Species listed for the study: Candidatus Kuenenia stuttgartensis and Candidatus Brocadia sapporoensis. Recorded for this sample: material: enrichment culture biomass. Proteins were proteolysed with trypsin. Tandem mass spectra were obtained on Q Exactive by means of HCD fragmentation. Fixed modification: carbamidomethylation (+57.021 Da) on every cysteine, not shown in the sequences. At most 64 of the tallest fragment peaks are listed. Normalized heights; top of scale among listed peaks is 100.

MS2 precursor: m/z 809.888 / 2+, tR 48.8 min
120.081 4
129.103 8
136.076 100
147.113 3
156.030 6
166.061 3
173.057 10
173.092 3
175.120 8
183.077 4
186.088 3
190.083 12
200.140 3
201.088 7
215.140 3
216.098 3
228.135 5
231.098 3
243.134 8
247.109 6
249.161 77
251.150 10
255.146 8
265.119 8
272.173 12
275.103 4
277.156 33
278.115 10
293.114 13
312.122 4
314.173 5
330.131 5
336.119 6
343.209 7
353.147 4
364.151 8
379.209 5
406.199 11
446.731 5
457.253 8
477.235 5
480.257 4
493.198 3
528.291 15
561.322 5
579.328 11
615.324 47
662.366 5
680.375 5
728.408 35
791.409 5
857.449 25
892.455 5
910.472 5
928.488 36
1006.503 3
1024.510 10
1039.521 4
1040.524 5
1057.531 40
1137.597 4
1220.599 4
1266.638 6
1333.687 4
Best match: IHGATVTETNLEYNG
Confidence in the match: high
Runners-up: none
Intensity explained: 31%
Backbone bonds with an ion: 10 of 14
Source protein: Aspartate 1-decarboxylase (panD, Q1Q7I9)
Protein positions: 10-24
Termini: one end was not made by the enzyme
What each peak is:
190.083,y2
353.147,y3
251.150,b2
379.209,b4
480.257,b5
579.328,b6
680.375,b7
910.472,b9
1024.510,b10
1137.597,b11
1266.638,b12
173.057,y2-17
336.119,y3-17
561.322,b6-18
662.366,b7-18
791.409,b8-18
892.455,b9-18
446.731,b9-18^2
1006.503,b10-18
406.199,internal-LEY
136.076,imm(Y)